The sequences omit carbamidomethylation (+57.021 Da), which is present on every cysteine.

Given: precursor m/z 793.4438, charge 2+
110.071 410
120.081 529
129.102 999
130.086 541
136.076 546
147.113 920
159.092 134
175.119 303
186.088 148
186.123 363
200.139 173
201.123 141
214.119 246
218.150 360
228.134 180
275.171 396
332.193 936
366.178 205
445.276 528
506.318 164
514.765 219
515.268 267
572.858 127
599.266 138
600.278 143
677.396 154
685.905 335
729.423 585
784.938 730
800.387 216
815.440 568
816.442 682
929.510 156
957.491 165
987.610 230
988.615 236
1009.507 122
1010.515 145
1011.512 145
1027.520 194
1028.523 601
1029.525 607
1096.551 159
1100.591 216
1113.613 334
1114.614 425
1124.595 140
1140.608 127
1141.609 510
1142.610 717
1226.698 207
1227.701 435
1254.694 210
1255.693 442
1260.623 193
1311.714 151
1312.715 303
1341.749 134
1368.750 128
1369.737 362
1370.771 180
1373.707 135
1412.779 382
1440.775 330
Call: VPFDLHRYIIGQK
Confidence: 70%
Also possible: another sequence or form - 30%
Neutral mass: 1584.873 Da
Peak labels:
110.071 410 immonium H
120.081 529 immonium F
129.102 999 y1-H2O
130.086 541 y1-NH3
136.076 546 immonium Y
147.113 920 y1
159.092 134 n/a
175.119 303 n/a
186.088 148 n/a
186.123 363 n/a
200.139 173 n/a
201.123 141 n/a
214.119 246 n/a
218.150 360 n/a
228.134 180 n/a
275.171 396 y2
332.193 936 y3
366.178 205 int(DLH)
445.276 528 y4
506.318 164 n/a
514.765 219 b8++
515.268 267 b8++ 13C
572.858 127 n/a
599.266 138 n/a
600.278 143 n/a
677.396 154 n/a
685.905 335 n/a
729.423 585 n/a
784.938 730 p-NH3++
800.387 216 n/a
815.440 568 n/a
816.442 682 n/a
929.510 156 n/a
957.491 165 n/a
987.610 230 n/a
988.615 236 n/a
1009.507 122 n/a
1010.515 145 b8-H2O
1011.512 145 b8-NH3
1027.520 194 n/a
1028.523 601 b8
1029.525 607 b8 13C
1096.551 159 n/a
1100.591 216 n/a
1113.613 334 a9
1114.614 425 a9 13C
1124.595 140 b9-NH3
1140.608 127 n/a
1141.609 510 b9
1142.610 717 b9 13C
1226.698 207 a10
1227.701 435 n/a
1254.694 210 b10
1255.693 442 n/a
1260.623 193 n/a
1311.714 151 b11
1312.715 303 n/a
1341.749 134 n/a
1368.750 128 n/a
1369.737 362 n/a
1370.771 180 n/a
1373.707 135 n/a
1412.779 382 n/a
1440.775 330 n/a

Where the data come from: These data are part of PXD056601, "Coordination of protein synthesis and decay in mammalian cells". The sample originates from Mus musculus. Protein digestion was performed with trypsin. Instrument used: Orbitrap Exploris 480. Fragmentation used: HCD.